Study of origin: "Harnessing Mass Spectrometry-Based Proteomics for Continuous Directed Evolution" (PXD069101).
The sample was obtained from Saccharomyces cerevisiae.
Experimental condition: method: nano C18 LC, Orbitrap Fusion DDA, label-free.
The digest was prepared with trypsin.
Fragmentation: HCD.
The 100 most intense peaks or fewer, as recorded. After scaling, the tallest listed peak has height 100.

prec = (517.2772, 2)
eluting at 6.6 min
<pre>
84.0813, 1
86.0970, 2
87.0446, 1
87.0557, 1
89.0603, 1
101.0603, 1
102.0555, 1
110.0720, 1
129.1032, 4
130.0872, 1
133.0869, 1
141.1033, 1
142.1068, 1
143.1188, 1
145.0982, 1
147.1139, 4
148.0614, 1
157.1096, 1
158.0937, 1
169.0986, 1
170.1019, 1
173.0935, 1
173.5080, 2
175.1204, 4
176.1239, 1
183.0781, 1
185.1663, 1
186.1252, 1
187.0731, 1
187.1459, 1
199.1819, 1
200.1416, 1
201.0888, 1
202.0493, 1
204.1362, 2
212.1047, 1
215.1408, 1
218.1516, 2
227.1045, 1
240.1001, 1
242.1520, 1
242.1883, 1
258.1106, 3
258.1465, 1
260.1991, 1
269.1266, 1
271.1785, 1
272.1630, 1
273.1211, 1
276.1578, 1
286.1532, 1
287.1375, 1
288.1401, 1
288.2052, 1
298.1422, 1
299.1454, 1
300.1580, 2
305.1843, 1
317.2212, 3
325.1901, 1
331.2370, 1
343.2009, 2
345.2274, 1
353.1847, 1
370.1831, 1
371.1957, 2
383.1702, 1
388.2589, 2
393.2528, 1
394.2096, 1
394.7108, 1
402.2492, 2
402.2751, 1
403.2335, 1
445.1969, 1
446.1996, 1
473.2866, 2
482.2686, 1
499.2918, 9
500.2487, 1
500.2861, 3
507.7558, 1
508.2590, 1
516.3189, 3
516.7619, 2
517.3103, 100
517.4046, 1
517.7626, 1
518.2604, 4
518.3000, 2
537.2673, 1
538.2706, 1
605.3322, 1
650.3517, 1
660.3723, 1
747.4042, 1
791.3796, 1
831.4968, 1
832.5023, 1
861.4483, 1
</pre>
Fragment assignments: 147.11 y1 +K, 660.37 y6, 747.40 y7 +S, 861.45 y8 +N, 173.09 b2 +AT, 287.14 b3 +N, 129.10 y1-H2O, 130.09 y1-NH3, 258.15 y2-NH3, 269.13 b3-H2O, 145.10 a2, 84.08 Imm-K-NH3, 87.06 Imm-N
Proposed peptide: ATNSANTVQK
Est. probability: 70%
Close rivals: something unlisted (30%)